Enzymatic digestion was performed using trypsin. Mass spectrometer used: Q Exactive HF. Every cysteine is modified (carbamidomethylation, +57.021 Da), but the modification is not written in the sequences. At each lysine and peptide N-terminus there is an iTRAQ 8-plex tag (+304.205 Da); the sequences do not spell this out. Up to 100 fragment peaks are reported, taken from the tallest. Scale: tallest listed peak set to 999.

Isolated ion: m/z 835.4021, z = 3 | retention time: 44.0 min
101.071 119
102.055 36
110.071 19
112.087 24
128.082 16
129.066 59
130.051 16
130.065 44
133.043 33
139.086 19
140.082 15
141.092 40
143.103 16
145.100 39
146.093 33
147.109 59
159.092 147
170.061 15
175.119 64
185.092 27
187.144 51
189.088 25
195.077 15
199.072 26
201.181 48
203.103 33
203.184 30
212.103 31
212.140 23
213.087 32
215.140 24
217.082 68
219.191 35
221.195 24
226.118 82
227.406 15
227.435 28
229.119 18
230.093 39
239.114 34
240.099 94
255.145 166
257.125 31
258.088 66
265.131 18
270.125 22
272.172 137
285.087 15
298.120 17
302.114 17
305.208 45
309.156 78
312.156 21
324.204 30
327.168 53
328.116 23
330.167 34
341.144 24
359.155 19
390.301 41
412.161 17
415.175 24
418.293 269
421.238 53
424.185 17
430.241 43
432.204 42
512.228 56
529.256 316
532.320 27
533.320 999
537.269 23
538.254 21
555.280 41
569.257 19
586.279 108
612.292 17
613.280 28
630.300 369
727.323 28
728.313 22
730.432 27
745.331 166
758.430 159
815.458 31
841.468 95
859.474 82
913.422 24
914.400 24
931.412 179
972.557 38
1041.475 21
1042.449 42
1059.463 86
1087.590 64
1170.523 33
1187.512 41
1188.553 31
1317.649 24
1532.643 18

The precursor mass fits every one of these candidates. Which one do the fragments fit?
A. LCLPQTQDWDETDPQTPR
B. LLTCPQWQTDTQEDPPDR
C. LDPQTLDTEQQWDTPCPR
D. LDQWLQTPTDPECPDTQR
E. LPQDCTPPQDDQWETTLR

Answer C: LDPQTLDTEQQWDTPCPR.

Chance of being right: 99%
Peak annotations:
imm(Q)	101.071
imm(E)	102.055
imm(R-NH3)	112.087
imm(C(cam))	133.043
imm(W)	159.092
y1	175.119
DP-CO internal	185.092
TL-CO internal	187.144
DT-CO internal	189.088
DT-H2O internal	199.072
DP internal	213.087
TL internal	215.140
DT internal	217.082
PQ internal	226.118
LD internal	229.119
y2-NH3	255.145
QQ internal	257.125
PC internal	258.088
y4^2+	265.131
y2	272.172
WD internal	302.114
PQT-H2O internal	309.156
TLD-H2O internal	312.156
PQT internal	327.168
TLD internal	330.167
DPQ internal	341.144
TEQ internal	359.155
a1	390.301
y3-NH3	415.175
b1	418.293
y3	432.204
y4-NH3	512.228
y4	529.256
b2	533.320
PQTLD internal	555.280
y5-H2O	612.292
y5-NH3	613.280
y5	630.300
y6-H2O	727.323
y6-NH3	728.313
y6	745.331
b4	758.430
b5-H2O	841.468
b5	859.474
y7-NH3	914.400
y7	931.412
b6	972.557
y8-H2O	1041.475
y8-NH3	1042.449
y8	1059.463
b7	1087.590
y9-NH3	1170.523
y9	1187.512
y12	1532.643